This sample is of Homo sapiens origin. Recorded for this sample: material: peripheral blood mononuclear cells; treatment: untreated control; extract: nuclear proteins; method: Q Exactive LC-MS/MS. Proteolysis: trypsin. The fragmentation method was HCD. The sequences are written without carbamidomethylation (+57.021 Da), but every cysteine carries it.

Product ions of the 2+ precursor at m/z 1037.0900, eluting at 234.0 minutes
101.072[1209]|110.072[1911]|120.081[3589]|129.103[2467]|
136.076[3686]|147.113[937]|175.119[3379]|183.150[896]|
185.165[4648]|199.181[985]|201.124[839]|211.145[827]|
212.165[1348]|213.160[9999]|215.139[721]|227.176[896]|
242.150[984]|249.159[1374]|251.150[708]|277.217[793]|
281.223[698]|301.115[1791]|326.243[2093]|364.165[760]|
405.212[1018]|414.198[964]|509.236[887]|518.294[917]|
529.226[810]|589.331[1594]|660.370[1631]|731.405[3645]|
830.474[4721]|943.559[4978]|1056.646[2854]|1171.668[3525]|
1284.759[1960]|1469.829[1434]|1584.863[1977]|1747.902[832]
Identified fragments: {"101.072": "imm Q", "136.076": "imm Y", "175.119": "y1", "185.165": "a2", "199.181": "internal-LI-CO", "213.160": "b2", "215.139": "internal-LT", "227.176": "internal-LI", "242.150": "internal-QL", "301.115": "internal-N[Deamidated]GQ", "326.243": "b3", "405.212": "y3", "414.198": "internal-N[Deamidated]GQL", "518.294": "y4", "589.331": "y5", "660.370": "y6", "731.405": "y7", "830.474": "y8", "943.559": "y9", "1056.646": "y10", "1171.668": "y11", "1284.759": "y12", "1469.829": "y14", "1584.863": "y15"}
Assignment: VLIYN[Deamidated]GQLDIIVAAALTER
Confidence: 0.90
Other possibilities: n/a
Mods: deamidation on N5; Calculated mass: 2072.1518 Da; Share of listed intensity explained: 76%; Bond coverage: 15 of 18; Protein: Probable serine carboxypeptidase CPVL (CPVL, Q9H3G5); Residues: 380-398; Neutral mass: 2072.165 Da